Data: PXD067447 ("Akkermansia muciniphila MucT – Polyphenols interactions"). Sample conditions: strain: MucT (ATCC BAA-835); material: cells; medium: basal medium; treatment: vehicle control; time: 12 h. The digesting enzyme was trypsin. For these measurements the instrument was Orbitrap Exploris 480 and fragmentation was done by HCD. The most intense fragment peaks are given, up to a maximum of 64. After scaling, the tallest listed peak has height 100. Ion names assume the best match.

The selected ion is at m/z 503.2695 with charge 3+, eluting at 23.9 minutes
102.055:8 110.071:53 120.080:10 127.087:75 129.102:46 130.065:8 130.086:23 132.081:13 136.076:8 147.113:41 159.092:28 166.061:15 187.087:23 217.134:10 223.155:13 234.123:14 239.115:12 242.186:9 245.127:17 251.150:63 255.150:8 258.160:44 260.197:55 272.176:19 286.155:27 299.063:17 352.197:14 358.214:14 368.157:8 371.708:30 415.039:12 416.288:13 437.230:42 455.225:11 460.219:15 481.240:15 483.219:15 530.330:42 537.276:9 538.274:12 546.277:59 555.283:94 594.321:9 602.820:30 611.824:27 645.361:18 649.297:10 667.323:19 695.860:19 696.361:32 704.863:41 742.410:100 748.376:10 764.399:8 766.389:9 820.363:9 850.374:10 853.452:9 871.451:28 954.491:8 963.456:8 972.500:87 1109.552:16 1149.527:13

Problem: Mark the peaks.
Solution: y1 +K (147.11) | y2 +L (260.20) | y4 +GV (416.29) | y5 +N (530.33) | y6 +D (645.36) | y7 +P (742.41) | y7(2+) (371.71) | y8 +E (871.45) | y9 +T (972.50) | y10 +H (1109.55) | y10(2+) (555.28) | y11(2+) +L (611.82) | y12(2+) +W (704.86) | b2 +VW (286.16) | b6 (766.39) | b10 (1149.53) | y1-H2O (129.10) | y1-NH3 (130.09) | y2-H2O (242.19) | y9-H2O (954.49) | y10-H2O(2+) (546.28) | y11-H2O(2+) (602.82) | y12-H2O(2+) (695.86) | b6-H2O (748.38) | a2 (258.16) | internal-LH-CO (223.16) | internal-HT (239.12) | internal-LH (251.15) | internal-LHT (352.20) | internal-HTE (368.16) | internal-WLH (437.23) | internal-LHTE (481.24) | internal-PDNGV (483.22) | internal-WLHT (538.27) | immonium E (102.06) | immonium H (110.07) | immonium W (159.09)

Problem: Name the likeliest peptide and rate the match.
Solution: VWLHTEPDNGVLK
Reliability: very high